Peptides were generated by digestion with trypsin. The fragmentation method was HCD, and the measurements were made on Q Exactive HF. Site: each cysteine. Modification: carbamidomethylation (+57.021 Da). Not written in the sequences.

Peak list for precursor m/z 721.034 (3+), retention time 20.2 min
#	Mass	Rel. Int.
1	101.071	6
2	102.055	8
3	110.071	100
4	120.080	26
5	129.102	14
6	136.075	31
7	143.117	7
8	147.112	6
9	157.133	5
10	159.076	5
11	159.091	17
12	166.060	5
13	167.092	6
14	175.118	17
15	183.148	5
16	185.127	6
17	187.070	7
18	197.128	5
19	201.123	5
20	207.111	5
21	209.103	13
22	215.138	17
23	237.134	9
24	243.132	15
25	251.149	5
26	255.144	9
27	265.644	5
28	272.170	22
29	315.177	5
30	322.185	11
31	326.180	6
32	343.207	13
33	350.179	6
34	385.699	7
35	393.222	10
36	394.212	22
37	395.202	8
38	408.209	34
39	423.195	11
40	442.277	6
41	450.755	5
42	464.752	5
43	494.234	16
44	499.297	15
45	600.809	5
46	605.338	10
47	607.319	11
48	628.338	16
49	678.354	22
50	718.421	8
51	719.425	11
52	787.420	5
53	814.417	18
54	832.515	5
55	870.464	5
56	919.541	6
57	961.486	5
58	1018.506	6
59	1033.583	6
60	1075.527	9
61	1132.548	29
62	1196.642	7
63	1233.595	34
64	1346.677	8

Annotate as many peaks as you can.
y1 +R 175.118, y2 +P 272.170, y4 +NI 499.297, y5 +E 628.338, y6 +W 814.417, y7 +F 961.486, y8 +G 1018.506, y9 +G 1075.527, y10 +G 1132.548, y11 +T 1233.595, y12 +L 1346.677, b2 +AD 187.070, b4 +VH 423.195, b5 +A 494.234, b6 +I 607.319, b7 +A 678.354, b8++ +H 408.209, b9++ +L 464.752, b13++ 600.809, y2-NH3 255.144, a2 159.076, a4 395.202, int(AI-CO) 157.133, int(AI) 185.127, int(LT-H2O) 197.128, int(HA) 209.103, int(LT) 215.138, int(VH) 237.134, int(HL) 251.149, int(HAI) 322.185, int(HAIA) 393.222, immonium E 102.055, immonium H 110.071, immonium F 120.080, immonium W 159.091

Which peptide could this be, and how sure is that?
ADVHAIAHLTGGGFWENIPR 99%

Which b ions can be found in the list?
b2, b4, b5, b6, b7, b8, b9 and b13.

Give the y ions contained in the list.
y1, y2, y4, y5, y6, y7, y8, y9, y10, y11 and y12.

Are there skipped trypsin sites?
Zero.

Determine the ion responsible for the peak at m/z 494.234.
At m/z 494.234: b5, corresponding to the first 5 residues (ADVHA), charge 1+.